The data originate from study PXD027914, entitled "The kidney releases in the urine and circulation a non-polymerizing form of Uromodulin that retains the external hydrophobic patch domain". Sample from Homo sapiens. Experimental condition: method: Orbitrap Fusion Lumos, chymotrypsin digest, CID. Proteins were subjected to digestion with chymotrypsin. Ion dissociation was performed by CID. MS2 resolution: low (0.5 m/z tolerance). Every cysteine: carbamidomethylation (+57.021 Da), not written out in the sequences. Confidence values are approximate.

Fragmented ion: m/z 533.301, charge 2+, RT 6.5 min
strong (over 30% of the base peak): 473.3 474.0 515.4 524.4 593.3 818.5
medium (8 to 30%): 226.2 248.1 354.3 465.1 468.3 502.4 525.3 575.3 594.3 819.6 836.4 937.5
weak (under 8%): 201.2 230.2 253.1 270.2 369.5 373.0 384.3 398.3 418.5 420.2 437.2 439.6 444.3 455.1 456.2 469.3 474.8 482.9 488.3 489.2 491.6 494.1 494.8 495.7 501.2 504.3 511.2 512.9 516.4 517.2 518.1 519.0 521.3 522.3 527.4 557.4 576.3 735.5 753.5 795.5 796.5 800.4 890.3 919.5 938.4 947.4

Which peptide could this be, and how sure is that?
1. KTTFDPKKT 0.99

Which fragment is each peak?
| m/z | ion |
|---|---|
| 593.3 | b5 |
| 524.4 | prec-H2O^2+ |
| 473.3 | y4 |
| 474.0 | b8^2+ |
| 818.5 | b7 |
| 937.5 | y8 |
| 594.3 | b5 M+1 |
| 575.3 | b5-H2O |
| 836.4 | y7 |
| 248.1 | y2 |
| 819.6 | b7 M+1 |
| 735.5 | y6 |
| 938.4 | y8 M+1 |
| 919.5 | y8-H2O |
| 800.4 | b7-H2O |

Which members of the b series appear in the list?
b5, b7 and b8.

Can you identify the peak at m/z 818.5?
The peak at m/z 818.5 is the ion b7, which here means the first 7 residues (KTTFDPK), charge 1+.